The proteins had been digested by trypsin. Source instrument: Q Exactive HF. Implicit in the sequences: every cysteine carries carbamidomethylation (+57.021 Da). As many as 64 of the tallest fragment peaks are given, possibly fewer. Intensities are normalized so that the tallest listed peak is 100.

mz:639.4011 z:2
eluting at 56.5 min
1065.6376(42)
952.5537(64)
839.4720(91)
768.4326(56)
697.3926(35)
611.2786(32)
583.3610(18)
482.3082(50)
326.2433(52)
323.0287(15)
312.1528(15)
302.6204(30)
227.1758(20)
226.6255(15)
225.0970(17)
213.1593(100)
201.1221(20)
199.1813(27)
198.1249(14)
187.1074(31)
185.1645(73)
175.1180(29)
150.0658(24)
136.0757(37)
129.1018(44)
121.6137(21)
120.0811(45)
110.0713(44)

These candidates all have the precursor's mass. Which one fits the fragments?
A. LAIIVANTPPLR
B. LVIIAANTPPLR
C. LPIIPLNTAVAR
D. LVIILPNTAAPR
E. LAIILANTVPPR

LVIIAANTPPLR, candidate B.

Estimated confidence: confident
Assignments:
mz,ion
175.12,y1
482.31,y4
583.36,y5
697.39,y6
768.43,y7
839.47,y8
952.55,y9
1065.64,y10
213.16,b2
326.24,b3
185.16,a2
199.18,internal II-28
227.18,internal II